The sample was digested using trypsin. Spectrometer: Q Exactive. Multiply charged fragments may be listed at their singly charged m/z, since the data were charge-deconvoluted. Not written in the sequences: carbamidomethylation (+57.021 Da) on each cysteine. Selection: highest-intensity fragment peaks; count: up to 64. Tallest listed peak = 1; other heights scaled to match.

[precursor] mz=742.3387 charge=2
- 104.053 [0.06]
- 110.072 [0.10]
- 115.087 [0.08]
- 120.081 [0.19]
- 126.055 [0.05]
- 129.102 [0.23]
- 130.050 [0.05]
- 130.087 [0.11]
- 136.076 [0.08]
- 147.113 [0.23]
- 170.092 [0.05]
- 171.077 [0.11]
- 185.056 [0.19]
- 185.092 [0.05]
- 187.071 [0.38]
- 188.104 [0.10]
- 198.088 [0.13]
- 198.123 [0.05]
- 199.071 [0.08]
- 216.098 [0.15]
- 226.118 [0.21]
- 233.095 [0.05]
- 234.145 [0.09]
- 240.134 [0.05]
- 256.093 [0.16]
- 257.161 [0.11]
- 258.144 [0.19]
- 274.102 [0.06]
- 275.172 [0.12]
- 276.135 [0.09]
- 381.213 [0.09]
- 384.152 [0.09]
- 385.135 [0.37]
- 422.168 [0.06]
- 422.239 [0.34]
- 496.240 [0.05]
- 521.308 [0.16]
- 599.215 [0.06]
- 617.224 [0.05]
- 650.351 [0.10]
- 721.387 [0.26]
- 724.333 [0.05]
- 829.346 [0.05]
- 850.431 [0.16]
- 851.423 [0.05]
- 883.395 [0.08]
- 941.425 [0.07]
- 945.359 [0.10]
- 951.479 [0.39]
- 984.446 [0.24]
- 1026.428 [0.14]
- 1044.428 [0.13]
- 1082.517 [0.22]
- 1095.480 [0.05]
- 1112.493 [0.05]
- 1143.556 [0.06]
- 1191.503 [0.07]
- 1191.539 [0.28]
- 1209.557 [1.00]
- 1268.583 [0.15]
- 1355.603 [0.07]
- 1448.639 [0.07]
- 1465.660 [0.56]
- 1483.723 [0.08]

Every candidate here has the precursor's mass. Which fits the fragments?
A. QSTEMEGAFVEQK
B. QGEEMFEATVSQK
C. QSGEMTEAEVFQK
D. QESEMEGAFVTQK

Option C.

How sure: almost certain, 99%
Interpreted peaks:
immonium M	104.053
immonium F	120.081
y1-H2O	129.102
y1-NH3	130.087
y1	147.113
int(GE)	187.071
a2	188.104
b2-H2O	198.088
b2-NH3	199.071
b2	216.098
int(MT)	233.095
b3-NH3	256.093
y2-H2O	257.161
y2-NH3	258.144
int(SGE)	274.102
y2	275.172
int(FQ)	276.135
b4-H2O	384.152
b4-NH3	385.135
y3	422.239
y4	521.308
b6-NH3	617.224
y5	650.351
y6	721.387
y7	850.431
b9-H2O	945.359
y8	951.479
b10-H2O	1044.428
y9	1082.517
b11-H2O	1191.503
y11	1268.583
y12	1355.603